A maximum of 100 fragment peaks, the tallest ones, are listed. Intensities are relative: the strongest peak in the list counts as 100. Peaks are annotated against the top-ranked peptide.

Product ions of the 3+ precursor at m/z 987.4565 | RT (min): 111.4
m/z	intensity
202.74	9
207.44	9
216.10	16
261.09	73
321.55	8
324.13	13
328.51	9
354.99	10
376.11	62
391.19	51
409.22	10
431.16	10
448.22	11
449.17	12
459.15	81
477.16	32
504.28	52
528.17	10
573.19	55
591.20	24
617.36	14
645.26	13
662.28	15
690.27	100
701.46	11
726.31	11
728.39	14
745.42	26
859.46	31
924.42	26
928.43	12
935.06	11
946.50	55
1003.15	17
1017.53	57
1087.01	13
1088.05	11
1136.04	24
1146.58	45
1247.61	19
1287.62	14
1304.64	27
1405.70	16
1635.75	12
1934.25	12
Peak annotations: 391.19 [y3], 504.28 [y4], 617.36 [y5], 745.42 [y6], 859.46 [y7], 946.50 [y8], 1017.53 [y9], 1146.58 [y10], 1247.61 [y11], 1304.64 [y12], 1405.70 [y13], 1136.04 [y21^2], 261.09 [b2], 376.11 [b3], 477.16 [b4], 591.20 [b5], 690.27 [b6], 728.39 [y6-NH3], 1287.62 [y12-NH3], 928.43 [y17-NH3^2], 459.15 [b4-H2O], 573.19 [b5-H2O], 449.17 [a4], 662.28 [a6], 216.10 [TN internal], 324.13 [EGH internal]
Best candidate: YN[-17.0265]DTNVVIEGHTDNTGTEASNQILSER (75%)

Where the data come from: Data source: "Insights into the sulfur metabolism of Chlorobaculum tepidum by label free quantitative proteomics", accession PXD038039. The sample analysed here came from Chlorobaculum tepidum TLS. The protease here was trypsin. Fragment ions were generated by HCD.